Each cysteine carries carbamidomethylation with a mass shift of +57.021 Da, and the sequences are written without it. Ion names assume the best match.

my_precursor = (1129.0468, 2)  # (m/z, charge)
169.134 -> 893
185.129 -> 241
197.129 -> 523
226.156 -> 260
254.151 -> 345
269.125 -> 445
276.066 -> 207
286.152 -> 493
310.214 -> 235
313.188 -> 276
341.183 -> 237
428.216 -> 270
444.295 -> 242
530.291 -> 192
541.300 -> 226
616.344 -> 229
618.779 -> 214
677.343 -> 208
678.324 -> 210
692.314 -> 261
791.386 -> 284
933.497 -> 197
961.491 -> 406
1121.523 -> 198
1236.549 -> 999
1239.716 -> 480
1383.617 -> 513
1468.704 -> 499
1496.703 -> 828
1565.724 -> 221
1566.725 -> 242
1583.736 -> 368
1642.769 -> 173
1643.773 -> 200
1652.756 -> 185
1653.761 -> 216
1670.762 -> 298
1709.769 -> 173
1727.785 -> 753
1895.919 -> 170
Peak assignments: b2 286.152, b5 677.343, b6 791.386, b8 961.491, b9 1121.523, b10 1236.549, b10 2+ 618.779, b11 1383.617, b11 2+ 692.314, b12 1496.703, b13 1583.736, b14 1670.762, b15 1727.785, b2-NH3 269.125, b13-H2O 1565.724, b14-H2O 1652.756, b15-H2O 1709.769, a8 933.497, a12 1468.704, a14 1642.769, internal-PV-CO 169.134, internal-IA 185.129, internal-PV 197.129, internal-GPV 254.151, internal-CD 276.066, internal-PVI 310.214, internal-SGPV 341.183, b13-H2O M+1 1566.725, a14 M+1 1643.773, b14-H2O M+1 1653.761
Best hit: ERPFFNGLCDFLSSGPVIAM (0.99)
Modifications: only the fixed ones; Mass error: +3.7 ppm; Share of listed intensity explained: 81%; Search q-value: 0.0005

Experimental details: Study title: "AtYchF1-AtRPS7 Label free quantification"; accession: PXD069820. Sample organism: Arabidopsis thaliana. Sample conditions: material: whole seedlings; time: 11 days old. The protease here was trypsin. Spectra were acquired by HCD fragmentation; the instrument was Orbitrap Fusion Lumos.